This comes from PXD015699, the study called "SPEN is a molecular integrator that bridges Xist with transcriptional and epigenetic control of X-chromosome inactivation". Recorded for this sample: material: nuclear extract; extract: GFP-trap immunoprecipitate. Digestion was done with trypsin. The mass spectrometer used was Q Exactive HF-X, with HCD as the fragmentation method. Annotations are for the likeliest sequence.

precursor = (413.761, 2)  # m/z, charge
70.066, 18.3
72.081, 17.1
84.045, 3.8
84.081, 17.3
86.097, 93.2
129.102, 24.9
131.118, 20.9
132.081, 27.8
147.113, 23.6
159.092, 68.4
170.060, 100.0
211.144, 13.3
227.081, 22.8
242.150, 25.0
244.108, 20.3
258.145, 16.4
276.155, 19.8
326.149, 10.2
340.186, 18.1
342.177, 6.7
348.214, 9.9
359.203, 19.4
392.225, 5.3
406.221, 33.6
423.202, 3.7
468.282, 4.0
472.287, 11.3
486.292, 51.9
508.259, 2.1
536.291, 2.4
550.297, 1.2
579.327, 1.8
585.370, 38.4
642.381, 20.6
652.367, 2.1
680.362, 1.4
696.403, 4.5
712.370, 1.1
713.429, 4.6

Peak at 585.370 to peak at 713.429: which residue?
Observed 128.059, residue mass 128.059, matched to glutamine (Q).

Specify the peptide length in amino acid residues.
The peptide has 7 residues.

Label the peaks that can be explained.
359.203: y3+, 472.287: y4+, 585.370: y5+, 713.429: y6+, 242.150: b2+, 342.177: y3-NH3+, 696.403: y6-NH3+, 348.214: y6-H2O++, 70.066: P immonium, 84.045: Q-NH3 immonium, 86.097: L/I immonium

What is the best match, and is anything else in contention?
IQLLPSR
Confidence in the match: firm, 98%
Other possibilities: none close

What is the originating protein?
Nuclear envelope pore membrane protein POM 121 (Pom121, Q8K3Z9), residues 483 to 489; it is shared, with other genes numbering 1.

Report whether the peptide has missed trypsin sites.
Missed cleavages: none.

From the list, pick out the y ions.
y3, y4, y5 and y6.